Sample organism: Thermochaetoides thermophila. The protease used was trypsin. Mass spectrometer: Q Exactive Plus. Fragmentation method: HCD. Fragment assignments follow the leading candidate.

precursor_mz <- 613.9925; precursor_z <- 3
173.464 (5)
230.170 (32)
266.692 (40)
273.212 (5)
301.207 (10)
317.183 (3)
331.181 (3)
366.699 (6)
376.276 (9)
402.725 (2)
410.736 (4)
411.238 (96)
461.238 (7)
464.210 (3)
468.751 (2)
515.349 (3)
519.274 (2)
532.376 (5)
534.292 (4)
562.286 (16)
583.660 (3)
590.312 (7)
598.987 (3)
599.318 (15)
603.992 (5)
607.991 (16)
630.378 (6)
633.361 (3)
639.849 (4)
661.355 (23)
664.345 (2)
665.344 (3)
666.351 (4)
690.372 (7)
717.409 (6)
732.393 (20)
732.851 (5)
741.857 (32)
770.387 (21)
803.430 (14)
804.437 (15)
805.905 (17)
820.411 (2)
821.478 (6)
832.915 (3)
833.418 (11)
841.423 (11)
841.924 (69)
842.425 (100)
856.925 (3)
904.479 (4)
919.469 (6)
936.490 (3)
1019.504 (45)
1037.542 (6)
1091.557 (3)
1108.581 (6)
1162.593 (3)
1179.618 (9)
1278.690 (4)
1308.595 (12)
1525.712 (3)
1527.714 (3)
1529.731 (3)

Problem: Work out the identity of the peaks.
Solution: 230.17 = cleaved tag | 266.69 = y2^2 | 273.21 = a1 | 301.21 = b1 | 376.28 = y1 | 402.73 = y5-NH3^2 | 411.24 = y5^2 | 461.24 = b2 | 468.75 = y6^2 | 515.35 = y2-NH3 | 519.27 = y7^2 | 532.38 = y2 | 534.29 = a3 | 562.29 = b3 | 590.31 = y9^2 | 607.99 = parent-H2O^3 | 630.38 = y3-NH3 | 633.36 = a4 | 639.85 = y10^2 | 661.36 = b4 | 690.37 = y11^2 | 717.41 = y4-NH3 | 732.39 = b5 | 732.85 = b12^2 | 770.39 = y12^2 | 803.43 = b6 | 804.44 = y5-NH3 | 904.48 = b7 | 919.47 = y6-NH3 | 936.49 = y6 | 1019.50 = b8 | 1037.54 = y7 | 1091.56 = y8-NH3 | 1108.58 = y8 | 1162.59 = y9-NH3 | 1179.62 = y9 | 1278.69 = y10 | 1308.60 = b11

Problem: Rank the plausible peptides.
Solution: {"[+229.1629]-AC[+57.0215]TVAATDSSDRK[+229.1629]": 0.99}